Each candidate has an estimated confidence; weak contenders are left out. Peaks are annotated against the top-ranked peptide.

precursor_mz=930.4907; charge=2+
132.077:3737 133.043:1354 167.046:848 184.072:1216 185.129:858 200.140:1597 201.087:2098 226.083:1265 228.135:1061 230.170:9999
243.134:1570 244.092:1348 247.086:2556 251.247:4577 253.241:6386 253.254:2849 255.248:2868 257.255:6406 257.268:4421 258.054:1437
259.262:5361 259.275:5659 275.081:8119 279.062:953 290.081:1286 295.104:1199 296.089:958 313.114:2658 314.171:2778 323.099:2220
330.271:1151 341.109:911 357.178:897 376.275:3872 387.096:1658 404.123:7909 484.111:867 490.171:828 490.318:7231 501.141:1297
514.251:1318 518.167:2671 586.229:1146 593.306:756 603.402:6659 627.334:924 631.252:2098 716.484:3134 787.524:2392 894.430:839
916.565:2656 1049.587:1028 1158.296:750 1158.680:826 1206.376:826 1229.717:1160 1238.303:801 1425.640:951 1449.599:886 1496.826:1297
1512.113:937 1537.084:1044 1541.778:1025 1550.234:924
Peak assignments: 376.275 y1 +K(+229.16), 490.318 y2 +N, 603.402 y3 +I, 716.484 y4 +I, 787.524 y5 +A, 916.565 y6 +E, 1158.680 y8 +EI, 1229.717 y9 +A, 275.081 b2 +NC(+57.02), 404.123 b3 +E, 518.167 b4 +N, 631.252 b5 +I, 258.054 b2-NH3, 387.096 b3-NH3, 501.141 b4-NH3, 247.086 a2, 490.171 a4, 314.171 internal IAE, 357.178 internal ENI, 133.043 imm(C(cam)), 230.170 whole tag
Peptide call: NC(+57.02)ENIAEIEAIINK(+229.16) (99%)
Error: +0.4 ppm
Bond coverage: 11 of 13
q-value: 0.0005
Source protein: Vitellogenin domain-containing protein (MGAL_10B068583, A0A8B6DJL7)
Location: 329-342
Order taken from the database: N1-C2, E7-I8

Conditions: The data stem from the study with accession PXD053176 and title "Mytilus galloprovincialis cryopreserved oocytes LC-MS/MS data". Material from Mytilus galloprovincialis was analysed. Recorded for this sample: material: oocytes; multiplexed conditions: seawater control, DMSO 1.5 M, ethylene glycol 1.5 M, each cryoprotectant with flash freezing or monitored slow freezing; fraction: 3. Enzyme used for proteolysis: trypsin. Instrument: LTQ Orbitrap Elite.